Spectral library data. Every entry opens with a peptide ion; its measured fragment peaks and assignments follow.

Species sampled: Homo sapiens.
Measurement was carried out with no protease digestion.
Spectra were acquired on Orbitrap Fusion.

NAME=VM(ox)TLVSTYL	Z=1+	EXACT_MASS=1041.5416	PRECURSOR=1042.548
# ProductMz Abund assignment
348.158 100.0 b3+
330.148 81.7
247.111 65.9 b2+
461.241 65.9 b4+
443.231 65.7 b4-H2O+
166.086 43.6
433.247 29.0 a4+
249.090 28.9
415.236 28.1
362.174 22.8 int. M(ox)TL
483.189 19.7
231.079 17.5
215.138 16.6
314.207 16.5 int. TLV
542.300 16.2 b5-H2O+
344.163 14.5 int. M(ox)TL-H2O
389.221 13.9
560.310 13.6 b5+
304.132 12.2
372.157 12.2
417.215 11.8
613.298 11.8
496.311 10.4 b5-CH4SO+
397.243 10.3 b4-CH4SO+
334.140 10.0
429.215 9.8
334.179 9.3
230.084 9.3
284.160 9.2 b3-CH4SO+
447.223 9.0
413.275 8.9
390.168 8.7
187.144 8.5
400.152 8.2
532.315 8.1 a5+
383.227 7.9
514.303 7.8
295.165 7.8 y2+
417.179 7.6
515.289 7.3
316.168 7.3
270.144 7.2
530.262 7.1
318.148 7.0
173.487 6.9
346.178 6.8
629.330 6.8 b6-H2O+
265.118 6.6
501.200 6.5
493.209 6.5
512.252 5.9
712.365 5.9
237.123 5.9
466.265 5.4
296.196 5.2 int. TLV-H2O
379.232 5.2
500.215 5.2
484.274 5.1
606.294 5.1
433.209 5.0
596.272 4.9
478.300 4.9
579.283 4.8
266.149 4.8
576.248 4.6
435.189 4.6
776.359 4.5
213.159 4.4
259.074 4.2
663.279 4.1
666.375 3.9
647.339 3.9 b6+
376.154 3.9
565.335 3.7
518.226 3.7
459.262 3.7
631.312 3.7
829.439 3.7
617.292 3.6
730.377 3.5 b7-H2O+
298.175 3.5
583.338 3.4
302.152 3.4
300.191 3.4 int. LVS
280.165 3.4
399.168 3.3
466.198 3.3
516.245 3.3
197.128 3.2
395.263 3.2
468.317 3.2
365.218 3.1
448.254 3.1
320.162 3.0 a3+
595.287 3.0
252.134 3.0
423.223 3.0
471.223 2.9
402.204 2.9
367.196 2.9
Estimated confidence: 99%

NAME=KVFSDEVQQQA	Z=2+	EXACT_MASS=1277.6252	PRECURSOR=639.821
# ProductMz Abund assignment
138.055 100.0
805.413 83.5 b7+
219.081 78.7
233.133 72.5
675.219 54.9
706.346 45.2 b6+
173.480 44.1
415.098 41.6
240.099 31.3
202.054 31.2
933.473 29.8 b8+
501.152 26.8
200.104 26.7 y2-H2O+
578.250 26.5
257.126 24.7
777.415 20.4 a7+
318.149 20.1
1204.229 19.7
169.134 17.4
201.088 17.4 y2-NH3+
577.304 15.2 b5+
229.120 14.9
626.052 14.5
479.184 14.2
241.032 13.5
129.103 13.0
351.132 12.7
588.184 12.4
430.387 11.4
218.115 11.3 y2+
261.128 10.9
334.317 10.8
355.539 10.7
237.890 10.4
153.614 10.1
200.145 10.0
261.532 9.0
198.743 8.9
159.926 8.5
198.393 8.1
138.865 6.8
153.738 6.8
135.914 6.7
120.256 5.7
Estimated confidence: 99%

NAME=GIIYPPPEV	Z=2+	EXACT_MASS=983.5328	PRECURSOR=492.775
# ProductMz Abund assignment
441.236 100.0 y4+
538.289 67.1 y5+
143.118 51.1 a2+
421.210 38.6 int. PPPE
842.440 38.4
725.396 32.8
344.183 24.5 y3+
118.086 23.1 y1+
227.103 22.2 int. PE
284.198 20.3 b3+
171.113 19.1 b2+
173.480 18.4
324.156 18.4 int. PPE
136.076 18.2 immonium Y
913.475 17.0
544.315 15.6 b5+
867.438 14.5
249.161 12.4 int. IY-CO
447.261 12.4 b4+
195.113 11.9 int. PP
868.423 11.3
743.374 10.4
132.102 9.4
753.389 9.3
115.087 9.3
393.215 9.1
435.209 8.9
839.439 8.9
120.081 8.7
233.129 8.4 int. YP-CO
241.204 8.2
771.400 8.2
641.367 8.2 b6+
363.197 8.1
126.055 7.7
240.135 7.7
800.418 7.6
268.166 7.5
229.119 7.1 y2-H2O+
143.082 7.0
701.349 7.0 y6+
254.112 7.0
243.134 6.9
471.261 6.9 int. IYPP
199.108 6.6 int. PE-CO
612.314 6.6
199.181 6.2
643.347 6.2
512.783 6.0
98.060 5.8
677.363 5.7
640.309 5.5
169.098 5.3
516.322 5.3 a5+
198.077 5.2
461.721 4.9
102.055 4.6 immonium E
261.125 4.6 int. YP
288.333 4.5
403.234 4.3
374.208 4.1 int. IYP
326.174 3.9 y3-H2O+
166.087 3.8
277.155 3.7 int. IY
173.130 3.6
183.113 3.6
226.119 3.2
223.302 2.9
179.427 2.9
209.476 2.9
173.093 2.8
187.110 2.7
284.182 2.7
168.345 2.6
167.880 2.5
183.439 2.4
166.951 2.3
129.103 2.0
115.410 1.8
193.231 1.8
109.177 1.7
109.070 1.7
105.175 1.6
101.598 1.6
109.437 1.5
98.115 1.5
97.977 1.4
101.777 1.4
Estimated confidence: 99%

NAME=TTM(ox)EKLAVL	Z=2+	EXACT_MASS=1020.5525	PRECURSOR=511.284
# ProductMz Abund assignment
791.401 100.0 b7+
132.102 64.8 y1+
173.484 62.8
175.108 56.2 a2+
688.372 53.9
727.401 46.8 b7-CH4SO+
589.303 44.0
203.103 39.7 b2+
638.349 38.5
720.361 38.4 b6+
130.086 36.1
129.102 34.9
249.161 31.2
794.356 29.5
746.405 29.2
730.360 28.1
136.076 27.1
702.337 26.7
624.374 24.6
400.719 24.4
607.276 24.1 b5+
479.182 23.8 b4+
454.267 23.1
703.357 23.0
231.171 22.1 y2+
157.098 20.9
518.266 20.3 int. M(ox)EKL
143.118 20.2
405.182 19.3 int. M(ox)EK
588.651 19.3
249.091 16.8
316.951 14.5
277.087 14.2
185.093 14.2 b2-H2O+
177.530 14.0
321.640 14.0
240.136 13.9
313.118 13.6
277.920 12.7
212.436 12.0
156.240 10.7
112.075 9.8
122.827 9.5
116.922 8.6
106.917 7.3
109.975 7.3
113.296 6.9
114.846 6.9
104.622 6.5
102.055 5.8 immonium E
99.540 5.5
Estimated confidence: 98%